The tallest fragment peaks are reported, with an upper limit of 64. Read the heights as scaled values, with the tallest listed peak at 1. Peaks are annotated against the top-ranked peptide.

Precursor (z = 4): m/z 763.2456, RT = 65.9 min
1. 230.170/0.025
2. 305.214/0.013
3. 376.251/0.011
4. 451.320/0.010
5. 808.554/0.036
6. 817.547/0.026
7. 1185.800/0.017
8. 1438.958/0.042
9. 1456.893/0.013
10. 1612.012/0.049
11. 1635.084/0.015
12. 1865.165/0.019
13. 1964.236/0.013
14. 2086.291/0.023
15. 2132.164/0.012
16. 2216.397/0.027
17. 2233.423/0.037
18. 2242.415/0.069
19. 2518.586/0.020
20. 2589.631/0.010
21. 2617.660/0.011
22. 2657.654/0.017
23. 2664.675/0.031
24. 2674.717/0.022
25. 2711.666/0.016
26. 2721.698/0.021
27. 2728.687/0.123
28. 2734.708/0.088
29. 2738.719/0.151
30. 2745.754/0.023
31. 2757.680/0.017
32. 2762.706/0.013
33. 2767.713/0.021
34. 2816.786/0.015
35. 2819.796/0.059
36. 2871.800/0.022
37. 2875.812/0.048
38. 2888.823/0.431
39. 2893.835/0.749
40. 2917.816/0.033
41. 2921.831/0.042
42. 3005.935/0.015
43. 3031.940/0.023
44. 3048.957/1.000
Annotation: 451.32 y1 +K(tmtpro), 817.55 y5, 1185.80 y8 +VLR, 1612.01 y12, 2242.42 y15 +PTK(tmtpro), 2674.72 y16 +K(tmtpro), 376.25 b1 +(tmtpro)-A, 808.55 b2 +K(tmtpro), 1438.96 b5 +PTK(tmtpro), 1635.08 b7 +PV, 1865.17 b9 +TE, 1964.24 b10 +V, 2233.42 b12 +LR, 2216.40 b12-17, 305.21 cleaved tag
Peptide call: (tmtpro)-AK(tmtpro)PTK(tmtpro)PVTEVLRPVVAK(tmtpro), 90%
Formula: C116[13C]28H249N27[15N]8O34
Theoretical neutral mass: 3048.9533 Da
Share of listed intensity explained: 12%
Cleavages seen: 8 of 16
Protein's organism: Rattus norvegicus
Precursor neutral mass: 3048.953 Da
Stretches of unproven order: P3-K5, P6-V7, T8-E9, L11-R12, P13-A16

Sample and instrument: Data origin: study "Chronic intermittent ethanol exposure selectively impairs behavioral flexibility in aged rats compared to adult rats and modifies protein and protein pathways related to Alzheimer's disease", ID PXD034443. The biological source of the sample is Rattus norvegicus. Recorded for this sample: material: hippocampus; time: young adult (8 weeks old at start); tmt mix: ethanol gavage and water gavage rats; fraction: 3. Protease for the digest: trypsin. The instrument used was Q Exactive HF.